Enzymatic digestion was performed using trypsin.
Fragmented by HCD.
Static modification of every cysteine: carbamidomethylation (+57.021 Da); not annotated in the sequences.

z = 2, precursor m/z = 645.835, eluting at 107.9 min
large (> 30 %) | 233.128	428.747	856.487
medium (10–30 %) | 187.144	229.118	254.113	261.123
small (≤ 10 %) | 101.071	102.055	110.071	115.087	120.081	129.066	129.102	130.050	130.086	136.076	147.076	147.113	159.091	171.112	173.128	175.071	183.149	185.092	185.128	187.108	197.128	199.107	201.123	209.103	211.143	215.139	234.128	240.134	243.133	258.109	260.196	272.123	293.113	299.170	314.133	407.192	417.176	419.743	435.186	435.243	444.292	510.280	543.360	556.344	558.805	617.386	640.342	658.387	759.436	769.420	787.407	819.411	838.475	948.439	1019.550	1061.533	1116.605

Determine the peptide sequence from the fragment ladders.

Converting the precursor at m/z 645.835 (2+) to neutral mass gives 1289.655 Da.

y ions in order from the C-terminus, measured from water plus a proton (19.018):
y? 444.292: +425.274 = residues left unassigned
y? 543.360: +99.068 = V
y? 658.387: +115.027 = D
y? 759.436: +101.049 = T
y? 856.487: +97.051 = P
y? 1019.550: +163.063 = Y
y? 1116.605: +97.055 = P
From the end of the y ladder to the whole peptide (MH+): 174.06 = a gap consistent with S + S

b ladder from the N-terminus, baseline proton = 1.007:
b2 175.071: +174.064 = a gap consistent with S + S
b3 272.123: +97.052 = P
b4 435.186: +163.063 = Y

These singly charged ions give only part of the sequence: (174.064 Da)PYPTDV(425.274 Da).

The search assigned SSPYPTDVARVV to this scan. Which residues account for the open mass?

174.064 Da is SS, whose residues add up to 174.064.
425.274 Da is ARVV, whose residues add up to 425.275.
Peptide mass: 1289.662 Da (calculated).

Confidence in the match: secure
Fragment assignments: Imm-Y at 136.076, a2 at 147.076, internal VA at 171.112, b2 at 175.071, internal SP at 185.092, internal PT at 199.107, internal PY-CO at 233.128, b3-H2O at 254.113, internal PY at 261.123, b3 at 272.123, internal PTD at 314.133, a4 at 407.192, b4-H2O at 417.176, y8-H2O++ at 419.743, y8++ at 428.747, b4 at 435.186, y4 at 444.292, y9++ at 510.280, y5 at 543.360, y10++ at 558.805, internal PTDVAR at 640.342, y6 at 658.387, y7 at 759.436, y8-H2O at 838.475, y8 at 856.487, y9 at 1019.550, y10 at 1116.605